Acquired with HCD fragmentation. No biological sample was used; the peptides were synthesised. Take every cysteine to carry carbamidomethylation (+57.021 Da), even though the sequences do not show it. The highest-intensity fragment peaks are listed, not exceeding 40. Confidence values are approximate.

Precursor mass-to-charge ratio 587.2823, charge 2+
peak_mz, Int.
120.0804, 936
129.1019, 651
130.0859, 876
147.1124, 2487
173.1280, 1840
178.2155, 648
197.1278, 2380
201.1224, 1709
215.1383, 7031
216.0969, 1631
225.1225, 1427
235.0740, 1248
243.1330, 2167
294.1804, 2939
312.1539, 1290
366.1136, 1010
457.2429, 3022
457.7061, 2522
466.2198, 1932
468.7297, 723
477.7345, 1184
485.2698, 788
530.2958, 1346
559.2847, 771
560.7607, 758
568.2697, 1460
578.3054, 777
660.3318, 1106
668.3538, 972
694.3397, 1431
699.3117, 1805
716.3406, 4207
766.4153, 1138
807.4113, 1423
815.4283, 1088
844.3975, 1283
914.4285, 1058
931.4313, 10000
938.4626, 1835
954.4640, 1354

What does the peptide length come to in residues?
9 residues long.

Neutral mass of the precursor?
Multiplying (m/z − 1.00728) by 2 gives a neutral mass of 1172.550 Da.

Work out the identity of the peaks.
y1+	147.1124
y2+	294.1804
y3+	457.2429
y5+	716.3406
y6+	844.3975
y7+	931.4313
y7++	466.2198
b2+	243.1330
y1-H2O+	129.1019
y1-NH3+	130.0859
y7-NH3++	457.7061
b2-H2O+	225.1225
b3-H2O+	312.1539
b5-H2O+	568.2697
b6-H2O+	699.3117
a2+	215.1383
int IS-CO	173.1280
int IS	201.1224
int SQ	216.0969
immonium F	120.0804

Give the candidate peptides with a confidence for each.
{"EISQQMYFK": "99%"}